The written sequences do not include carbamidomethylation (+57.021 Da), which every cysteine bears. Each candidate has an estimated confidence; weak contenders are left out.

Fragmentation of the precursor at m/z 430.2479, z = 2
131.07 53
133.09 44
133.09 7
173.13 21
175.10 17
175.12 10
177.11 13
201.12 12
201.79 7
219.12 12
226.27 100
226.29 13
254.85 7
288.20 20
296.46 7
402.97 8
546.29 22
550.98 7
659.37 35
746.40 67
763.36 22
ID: LSLEELR
Confidence: 98%
Formula: C37H66N10O13 | Mass error: +0.2 ppm | Matched intensity: 37% | Bonds covered: 5 of 6 | Order taken from the database: none
Peak identities: y1 175.12; y2 288.20; y4 546.29; y5 659.37; y6 746.40; b2 201.12; a2 173.13

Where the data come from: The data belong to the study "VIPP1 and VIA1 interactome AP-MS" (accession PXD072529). Species listed for the study: Synechocystis sp. PCC 6803 and Chlamydomonas reinhardtii. Conditions of this sample: extract: co-immunoprecipitation eluate, in-gel trypsin digest. Protease for the digest: trypsin. These are HCD spectra.